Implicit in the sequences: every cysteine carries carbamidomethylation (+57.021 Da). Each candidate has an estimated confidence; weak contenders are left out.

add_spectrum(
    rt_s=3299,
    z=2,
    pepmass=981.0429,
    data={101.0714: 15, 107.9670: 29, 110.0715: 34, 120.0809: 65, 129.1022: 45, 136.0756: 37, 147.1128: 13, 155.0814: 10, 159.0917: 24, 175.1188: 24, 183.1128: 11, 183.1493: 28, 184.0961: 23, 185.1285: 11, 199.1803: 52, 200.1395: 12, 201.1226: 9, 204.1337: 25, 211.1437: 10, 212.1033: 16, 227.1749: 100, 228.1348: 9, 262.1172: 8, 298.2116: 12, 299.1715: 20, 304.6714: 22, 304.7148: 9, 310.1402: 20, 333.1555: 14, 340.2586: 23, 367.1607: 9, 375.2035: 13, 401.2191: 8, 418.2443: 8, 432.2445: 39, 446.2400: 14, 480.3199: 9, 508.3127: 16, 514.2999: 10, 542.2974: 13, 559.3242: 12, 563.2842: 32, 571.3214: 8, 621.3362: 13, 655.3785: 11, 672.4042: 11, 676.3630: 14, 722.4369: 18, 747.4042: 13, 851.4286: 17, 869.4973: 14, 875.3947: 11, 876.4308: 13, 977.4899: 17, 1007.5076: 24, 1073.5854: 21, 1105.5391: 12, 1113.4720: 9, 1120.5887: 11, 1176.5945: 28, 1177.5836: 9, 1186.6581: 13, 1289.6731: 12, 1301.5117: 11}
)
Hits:
- ILLANFLAQTEALMK(succ)GK 0.99
PTMs: succinylation on K15; Chemical formula: C89H149N21O26S; Monoisotopic mass: 1960.0703 Da; Intensity explained: 49%; Bond coverage: 11 of 16; Precursor neutral mass: 1960.071 Da
Peaks accounted for: 227.1749 [b2] | 120.0809 [F immonium] | 199.1803 [a2] | 129.1022 [y1-H2O] | 432.2445 [y3] | 563.2842 [y4] | 1176.5945 [y10] | 204.1337 [y2] | 340.2586 [b3] | 299.1715 [LAN internal] | 977.4899 [y8] | 508.3127 [b5-NH3] | 101.0714 [Q immonium] | 333.1555 [ANF internal] | 446.2400 [LANF internal] | 676.3630 [y5] | 747.4042 [y6] | 147.1128 [y1] | 375.2035 [NFL internal] | 1289.6731 [y11] | 298.2116 [LLA internal] | 672.4042 [b6] | 655.3785 [b6-NH3]

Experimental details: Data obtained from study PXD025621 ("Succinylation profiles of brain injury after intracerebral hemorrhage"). Derived from Mus musculus. Sample details: strain: C57BL/6; material: brain tissue; treatment: sham (saline injection); time: 3 days after surgery; extract: succinyllysine-enriched peptides. Digestion: trypsin. The measurements used Q Exactive HF as the mass spectrometer and HCD for fragmentation.